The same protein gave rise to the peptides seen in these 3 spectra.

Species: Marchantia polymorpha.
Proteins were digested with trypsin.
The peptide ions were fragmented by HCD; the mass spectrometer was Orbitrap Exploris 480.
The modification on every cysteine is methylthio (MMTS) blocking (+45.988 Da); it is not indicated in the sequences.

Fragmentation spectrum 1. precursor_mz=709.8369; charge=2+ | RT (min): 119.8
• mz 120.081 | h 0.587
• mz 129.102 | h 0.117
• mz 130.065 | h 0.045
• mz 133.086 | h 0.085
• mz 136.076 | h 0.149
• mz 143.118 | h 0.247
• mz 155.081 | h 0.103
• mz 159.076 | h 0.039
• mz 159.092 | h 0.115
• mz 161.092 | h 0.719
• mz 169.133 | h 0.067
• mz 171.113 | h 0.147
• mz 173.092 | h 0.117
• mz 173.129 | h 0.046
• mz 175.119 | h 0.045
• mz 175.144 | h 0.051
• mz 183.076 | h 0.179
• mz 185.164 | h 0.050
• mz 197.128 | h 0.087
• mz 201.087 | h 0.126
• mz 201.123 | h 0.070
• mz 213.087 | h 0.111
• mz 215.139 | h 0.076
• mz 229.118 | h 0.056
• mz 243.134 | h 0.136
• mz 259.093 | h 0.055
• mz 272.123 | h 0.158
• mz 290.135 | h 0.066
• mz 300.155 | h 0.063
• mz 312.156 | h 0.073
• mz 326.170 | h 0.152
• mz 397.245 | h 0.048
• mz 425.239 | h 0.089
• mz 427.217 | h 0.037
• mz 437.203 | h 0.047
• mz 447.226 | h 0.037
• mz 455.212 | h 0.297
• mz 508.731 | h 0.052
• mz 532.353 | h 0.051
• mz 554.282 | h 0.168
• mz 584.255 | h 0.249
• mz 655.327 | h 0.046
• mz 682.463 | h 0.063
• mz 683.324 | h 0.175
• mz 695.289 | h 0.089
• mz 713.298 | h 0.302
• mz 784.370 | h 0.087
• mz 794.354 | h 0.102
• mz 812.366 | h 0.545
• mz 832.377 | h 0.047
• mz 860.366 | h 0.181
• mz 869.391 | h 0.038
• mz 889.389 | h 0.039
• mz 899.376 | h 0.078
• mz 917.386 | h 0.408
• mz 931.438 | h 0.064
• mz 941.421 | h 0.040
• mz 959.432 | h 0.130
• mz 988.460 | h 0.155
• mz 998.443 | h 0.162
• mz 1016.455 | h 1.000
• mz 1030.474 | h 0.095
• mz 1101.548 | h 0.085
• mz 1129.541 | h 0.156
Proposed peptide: VPDLEEEFGIEAA
Confidence: 0.98
Close rivals: none close
Labelled peaks: 120.081 is Imm-F | 143.118 is internal GI-CO | 161.092 is y2+ | 169.133 is a2+ | 171.113 is internal GI | 173.092 is internal EA-CO | 183.076 is internal EA-H2O | 197.128 is b2+ | 201.087 is internal EA | 201.123 is internal DL-CO | 213.087 is internal PD | 215.139 is internal LE-CO | 229.118 is internal DL | 243.134 is internal LE | 259.093 is internal EE | 272.123 is y3-H2O+ | 290.135 is y3+ | 300.155 is internal GIE | 312.156 is b3+ | 326.170 is internal PDL | 397.245 is a4+ | 425.239 is b4+ | 447.226 is internal EFGI | 455.212 is internal PDLE | 554.282 is b5+ | 584.255 is internal PDLEE | 655.327 is a6+ | 683.324 is b6+ | 713.298 is internal PDLEEE | 784.370 is a7+ | 794.354 is b7-H2O+ | 812.366 is b7+ | 931.438 is a8+ | 941.421 is b8-H2O+ | 959.432 is b8+ | 988.460 is a9+ | 998.443 is b9-H2O+ | 1016.455 is b9+ | 1101.548 is a10+ | 1129.541 is b10+

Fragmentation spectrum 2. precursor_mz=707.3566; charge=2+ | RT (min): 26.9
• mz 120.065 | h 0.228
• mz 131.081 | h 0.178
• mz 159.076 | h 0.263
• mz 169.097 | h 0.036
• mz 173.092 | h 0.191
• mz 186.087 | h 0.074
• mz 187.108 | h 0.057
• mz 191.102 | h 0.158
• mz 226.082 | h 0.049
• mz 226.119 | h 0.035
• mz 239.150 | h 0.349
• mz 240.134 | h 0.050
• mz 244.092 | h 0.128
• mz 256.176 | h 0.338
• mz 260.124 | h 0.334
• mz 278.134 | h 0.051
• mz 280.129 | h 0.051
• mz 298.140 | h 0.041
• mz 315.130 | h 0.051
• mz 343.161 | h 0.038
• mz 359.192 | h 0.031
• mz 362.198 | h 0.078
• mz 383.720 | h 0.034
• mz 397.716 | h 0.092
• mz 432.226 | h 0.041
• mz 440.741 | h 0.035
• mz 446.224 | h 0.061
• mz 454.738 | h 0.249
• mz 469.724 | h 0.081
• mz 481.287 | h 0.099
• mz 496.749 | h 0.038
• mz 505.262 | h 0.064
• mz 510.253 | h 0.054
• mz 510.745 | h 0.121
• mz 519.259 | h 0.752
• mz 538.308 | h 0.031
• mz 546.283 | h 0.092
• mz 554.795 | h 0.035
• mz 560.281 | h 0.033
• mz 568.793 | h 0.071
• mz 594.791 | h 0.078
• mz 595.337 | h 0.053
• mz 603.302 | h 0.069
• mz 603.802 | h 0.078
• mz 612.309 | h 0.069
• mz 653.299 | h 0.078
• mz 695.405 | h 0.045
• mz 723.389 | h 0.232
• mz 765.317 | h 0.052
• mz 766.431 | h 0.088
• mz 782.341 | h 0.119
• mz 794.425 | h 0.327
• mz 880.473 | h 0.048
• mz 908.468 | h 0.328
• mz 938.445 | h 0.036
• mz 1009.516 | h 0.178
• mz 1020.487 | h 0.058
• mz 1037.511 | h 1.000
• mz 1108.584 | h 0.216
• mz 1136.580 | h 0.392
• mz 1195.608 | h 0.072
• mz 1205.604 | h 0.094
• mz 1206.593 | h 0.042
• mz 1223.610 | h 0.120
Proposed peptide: VRPQGGQANEVSAT
Confidence: 0.99
Close rivals: none close
Labelled peaks: 120.065 is y1+ | 131.081 is internal SA-CO | 159.076 is internal SA | 169.097 is internal VS-H2O | 173.092 is y2-H2O+ | 186.087 is internal QG | 187.108 is internal VS | 191.102 is y2+ | 226.082 is internal NE-H2O | 226.119 is internal PQ | 239.150 is b2-NH3+ | 244.092 is internal NE | 256.176 is b2+ | 260.124 is y3-H2O+ | 278.134 is y3+ | 315.130 is internal ANE | 343.161 is internal NEV | 359.192 is y4-H2O+ | 362.198 is b7++ | 397.716 is b8++ | 446.224 is b9-NH3++ | 454.738 is b9++ | 481.287 is b4+ | 510.253 is b10-H2O++ | 510.745 is b10-NH3++ | 519.259 is b10++ | 538.308 is b5+ | 560.281 is b11-NH3++ | 568.793 is b11++ | 603.302 is b12-H2O++ | 603.802 is b12-H2O++ isotope | 612.309 is b12++ | 723.389 is b7+ | 766.431 is a8+ | 794.425 is b8+ | 880.473 is a9+ | 908.468 is b9+ | 1009.516 is a10+ | 1020.487 is b10-NH3+ | 1037.511 is b10+ | 1108.584 is a11+ | 1136.580 is b11+ | 1195.608 is a12+ | 1205.604 is b12-H2O+ | 1206.593 is b12-NH3+ | 1223.610 is b12+

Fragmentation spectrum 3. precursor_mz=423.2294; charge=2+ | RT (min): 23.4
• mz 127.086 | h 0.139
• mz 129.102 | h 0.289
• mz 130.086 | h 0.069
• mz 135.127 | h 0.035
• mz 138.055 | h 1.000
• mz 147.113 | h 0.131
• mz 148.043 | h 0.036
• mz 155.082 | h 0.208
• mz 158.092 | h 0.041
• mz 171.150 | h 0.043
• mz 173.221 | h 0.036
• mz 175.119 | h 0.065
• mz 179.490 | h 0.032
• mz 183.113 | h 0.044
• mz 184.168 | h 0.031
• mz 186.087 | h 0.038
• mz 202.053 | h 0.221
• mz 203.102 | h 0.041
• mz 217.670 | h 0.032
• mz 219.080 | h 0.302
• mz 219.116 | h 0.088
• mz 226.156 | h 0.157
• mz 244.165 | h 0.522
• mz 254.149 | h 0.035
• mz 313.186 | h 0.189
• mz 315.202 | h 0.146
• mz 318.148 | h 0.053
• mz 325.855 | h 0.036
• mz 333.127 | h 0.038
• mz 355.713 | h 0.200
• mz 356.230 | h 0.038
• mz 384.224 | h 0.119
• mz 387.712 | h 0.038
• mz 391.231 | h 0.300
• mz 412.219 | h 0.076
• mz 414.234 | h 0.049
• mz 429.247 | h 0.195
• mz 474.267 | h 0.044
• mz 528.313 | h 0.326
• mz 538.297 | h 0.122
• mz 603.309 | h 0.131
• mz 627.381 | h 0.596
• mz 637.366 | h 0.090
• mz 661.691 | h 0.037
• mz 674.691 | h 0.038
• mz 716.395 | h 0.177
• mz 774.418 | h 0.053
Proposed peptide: AM[Oxidation]VVNAPK
Confidence: 0.99
Close rivals: none close
Labelled peaks: 129.102 is y1-H2O+ | 130.086 is y1-NH3+ | 147.113 is y1+ | 155.082 is b2-CH4SO+ | 219.080 is b2+ | 226.156 is y2-H2O+ | 244.165 is y2+ | 254.149 is b3-CH4SO+ | 313.186 is internal VVN | 315.202 is y3+ | 318.148 is b3+ | 355.713 is y7-CH4SO++ | 384.224 is internal VVNA | 387.712 is y7++ | 391.231 is prec-CH4SO++ | 412.219 is y4-NH3+ | 429.247 is y4+ | 528.313 is y5+ | 538.297 is b6-CH4SO+ | 627.381 is y6+ | 774.418 is y7+

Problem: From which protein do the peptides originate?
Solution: Ribonuclease (AXG93_1027s1120, A0A176W327).

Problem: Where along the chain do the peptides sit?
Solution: VRPQGGQANEVSAT (109-122), AMVVNAPK (806-813), VPDLEEEFGIEAA (865-877).

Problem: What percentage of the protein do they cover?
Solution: 35/994 residues (4%).